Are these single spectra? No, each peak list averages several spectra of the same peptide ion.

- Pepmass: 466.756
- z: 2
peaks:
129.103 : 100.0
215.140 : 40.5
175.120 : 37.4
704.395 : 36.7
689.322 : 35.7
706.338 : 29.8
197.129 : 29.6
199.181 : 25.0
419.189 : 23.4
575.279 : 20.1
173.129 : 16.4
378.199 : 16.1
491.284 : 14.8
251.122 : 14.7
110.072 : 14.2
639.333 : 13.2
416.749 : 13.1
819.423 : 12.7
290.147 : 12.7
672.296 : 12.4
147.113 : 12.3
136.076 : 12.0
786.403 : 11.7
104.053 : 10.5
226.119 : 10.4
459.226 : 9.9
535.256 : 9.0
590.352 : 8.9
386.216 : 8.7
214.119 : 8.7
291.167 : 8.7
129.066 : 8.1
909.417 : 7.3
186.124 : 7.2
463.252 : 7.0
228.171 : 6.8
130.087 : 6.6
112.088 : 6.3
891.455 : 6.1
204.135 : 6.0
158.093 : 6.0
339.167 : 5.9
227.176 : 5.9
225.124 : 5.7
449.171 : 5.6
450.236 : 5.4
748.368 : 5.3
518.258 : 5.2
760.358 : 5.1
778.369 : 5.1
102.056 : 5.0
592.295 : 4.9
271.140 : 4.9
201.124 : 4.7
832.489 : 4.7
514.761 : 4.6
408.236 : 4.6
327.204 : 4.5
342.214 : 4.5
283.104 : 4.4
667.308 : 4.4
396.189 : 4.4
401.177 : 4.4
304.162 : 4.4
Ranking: {"ILNESSAAK": 0.99}
Modified residues: none
Molecular formula: C39H69N11O15
Bond coverage: 5 of 8
Residues whose order the peaks leave open: S5-A8
Fragment ions: 102.056 [imm E], 129.103 [y1-H2O], 130.087 [y1-NH3], 147.113 [y1], 199.181 [a2], 201.124 [y2-NH3], 227.176 [b2], 463.252 [y5], 592.295 [y6], 706.338 [y7], 786.403 [b8], 819.423 [y8]

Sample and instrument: The biological material was derived from Escherichia coli. Fragmentation by HCD.